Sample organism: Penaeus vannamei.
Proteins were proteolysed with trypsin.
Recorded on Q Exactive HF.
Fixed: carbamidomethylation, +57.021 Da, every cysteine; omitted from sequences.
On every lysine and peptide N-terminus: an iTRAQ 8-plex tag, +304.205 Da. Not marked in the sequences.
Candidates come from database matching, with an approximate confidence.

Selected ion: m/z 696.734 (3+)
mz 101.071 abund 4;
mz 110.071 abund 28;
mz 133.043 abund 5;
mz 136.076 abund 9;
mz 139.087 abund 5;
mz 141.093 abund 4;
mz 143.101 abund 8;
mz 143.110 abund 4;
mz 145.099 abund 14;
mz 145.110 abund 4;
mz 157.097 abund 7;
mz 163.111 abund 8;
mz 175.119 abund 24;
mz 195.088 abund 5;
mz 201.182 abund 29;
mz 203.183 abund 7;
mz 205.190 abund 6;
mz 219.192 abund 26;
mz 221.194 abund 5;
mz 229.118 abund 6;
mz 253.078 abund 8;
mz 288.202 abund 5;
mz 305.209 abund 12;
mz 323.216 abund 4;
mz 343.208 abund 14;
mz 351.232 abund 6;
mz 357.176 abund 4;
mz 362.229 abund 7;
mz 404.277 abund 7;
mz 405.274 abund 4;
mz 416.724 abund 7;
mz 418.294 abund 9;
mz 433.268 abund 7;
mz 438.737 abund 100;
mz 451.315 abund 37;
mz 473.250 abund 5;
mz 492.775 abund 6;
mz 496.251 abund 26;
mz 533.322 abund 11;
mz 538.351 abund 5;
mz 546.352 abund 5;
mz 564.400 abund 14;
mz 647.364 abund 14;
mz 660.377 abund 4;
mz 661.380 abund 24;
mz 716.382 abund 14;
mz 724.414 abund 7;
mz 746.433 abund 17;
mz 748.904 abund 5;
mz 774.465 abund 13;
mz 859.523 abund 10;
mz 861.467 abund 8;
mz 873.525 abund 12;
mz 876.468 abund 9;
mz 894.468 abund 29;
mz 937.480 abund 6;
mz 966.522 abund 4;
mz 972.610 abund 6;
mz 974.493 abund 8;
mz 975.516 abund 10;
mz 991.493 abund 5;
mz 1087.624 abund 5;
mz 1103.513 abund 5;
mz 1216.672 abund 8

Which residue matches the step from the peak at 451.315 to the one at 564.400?
It works out to 113.085, which fits leucine or isoleucine (L/I) (residue mass 113.084).

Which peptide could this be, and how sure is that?
LDNVLLDQDGHIK (99%)

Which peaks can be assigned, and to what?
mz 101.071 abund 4 imm(Q);
mz 110.071 abund 28 imm(H);
mz 133.043 abund 5 unknown;
mz 136.076 abund 9 unknown;
mz 139.087 abund 5 unknown;
mz 141.093 abund 4 unknown;
mz 143.101 abund 8 unknown;
mz 143.110 abund 4 unknown;
mz 145.099 abund 14 unknown;
mz 145.110 abund 4 unknown;
mz 157.097 abund 7 unknown;
mz 163.111 abund 8 unknown;
mz 175.119 abund 24 unknown;
mz 195.088 abund 5 unknown;
mz 201.182 abund 29 unknown;
mz 203.183 abund 7 unknown;
mz 205.190 abund 6 unknown;
mz 219.192 abund 26 unknown;
mz 221.194 abund 5 unknown;
mz 229.118 abund 6 unknown;
mz 253.078 abund 8 unknown;
mz 288.202 abund 5 unknown;
mz 305.209 abund 12 cleaved tag;
mz 323.216 abund 4 unknown;
mz 343.208 abund 14 unknown;
mz 351.232 abund 6 y3²⁺;
mz 357.176 abund 4 internal-LDQ;
mz 362.229 abund 7 unknown;
mz 404.277 abund 7 unknown;
mz 405.274 abund 4 unknown;
mz 416.724 abund 7 unknown;
mz 418.294 abund 9 b1;
mz 433.268 abund 7 unknown;
mz 438.737 abund 100 unknown;
mz 451.315 abund 37 y1;
mz 473.250 abund 5 unknown;
mz 492.775 abund 6 y6-NH3²⁺;
mz 496.251 abund 26 unknown;
mz 533.322 abund 11 b2;
mz 538.351 abund 5 unknown;
mz 546.352 abund 5 unknown;
mz 564.400 abund 14 y2;
mz 647.364 abund 14 b3;
mz 660.377 abund 4 unknown;
mz 661.380 abund 24 unknown;
mz 716.382 abund 14 unknown;
mz 724.414 abund 7 unknown;
mz 746.433 abund 17 b4;
mz 748.904 abund 5 unknown;
mz 774.465 abund 13 unknown;
mz 859.523 abund 10 b5;
mz 861.467 abund 8 unknown;
mz 873.525 abund 12 unknown;
mz 876.468 abund 9 unknown;
mz 894.468 abund 29 unknown;
mz 937.480 abund 6 unknown;
mz 966.522 abund 4 unknown;
mz 972.610 abund 6 b6;
mz 974.493 abund 8 unknown;
mz 975.516 abund 10 unknown;
mz 991.493 abund 5 unknown;
mz 1087.624 abund 5 b7;
mz 1103.513 abund 5 unknown;
mz 1216.672 abund 8 unknown

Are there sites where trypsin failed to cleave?
Count: 0.

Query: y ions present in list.
y1, y2 and y3.

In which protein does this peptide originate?
Protein kinase C (PKC-B, A0A3Q8S2G7), residues 471 to 483; it is shared, with other genes numbering 2.

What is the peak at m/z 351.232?
Ion: y3²⁺. m/z: 351.232. Corresponds to the last 3 residues (HIK), charge 2+.